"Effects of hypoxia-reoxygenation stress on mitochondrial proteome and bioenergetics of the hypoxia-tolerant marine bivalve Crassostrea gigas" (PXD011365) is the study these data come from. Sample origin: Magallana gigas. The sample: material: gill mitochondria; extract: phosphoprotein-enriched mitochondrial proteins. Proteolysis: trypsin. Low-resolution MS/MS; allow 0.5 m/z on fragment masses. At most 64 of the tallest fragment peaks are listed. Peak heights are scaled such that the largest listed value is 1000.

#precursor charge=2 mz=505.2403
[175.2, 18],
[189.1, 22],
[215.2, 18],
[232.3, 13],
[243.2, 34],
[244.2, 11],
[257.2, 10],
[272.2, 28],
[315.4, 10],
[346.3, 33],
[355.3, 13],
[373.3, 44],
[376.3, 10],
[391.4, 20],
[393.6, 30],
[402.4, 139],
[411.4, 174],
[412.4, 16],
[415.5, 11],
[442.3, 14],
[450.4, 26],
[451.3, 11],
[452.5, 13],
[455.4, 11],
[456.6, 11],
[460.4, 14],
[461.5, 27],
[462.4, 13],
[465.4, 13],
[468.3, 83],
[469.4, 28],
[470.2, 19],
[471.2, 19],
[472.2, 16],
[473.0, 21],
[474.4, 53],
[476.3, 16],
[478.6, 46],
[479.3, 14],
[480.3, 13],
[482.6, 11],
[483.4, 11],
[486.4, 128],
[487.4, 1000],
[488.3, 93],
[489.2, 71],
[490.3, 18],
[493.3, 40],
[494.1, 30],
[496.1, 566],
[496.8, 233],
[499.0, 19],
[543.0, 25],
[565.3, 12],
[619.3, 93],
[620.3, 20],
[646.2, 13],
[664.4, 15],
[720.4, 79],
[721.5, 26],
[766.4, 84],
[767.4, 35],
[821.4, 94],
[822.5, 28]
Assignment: STTTLC(cam)NGR [high]
Mods: carbamidomethylation on C6
Formula: C38H68N14O16S
Calculated mass: 1008.4658 Da
Precursor mass error: +0.2 ppm
Intensity explained: 38%
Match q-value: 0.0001
Measured neutral mass: 1008.466 Da
Order not shown by the fragments: S1-T2, L5-C6, N7-R9
What each peak is: 189.1: b2, 272.2: b3-H2O, 346.3: y3, 373.3: b4-H2O, 402.4: y7-H2O++, 411.4: y7++, 486.4: b5-H2O, 496.1: precursor-H2O++, 619.3: y5, 620.3: y5 isotope, 720.4: y6, 721.5: y6 isotope, 821.4: y7, 822.5: y7 isotope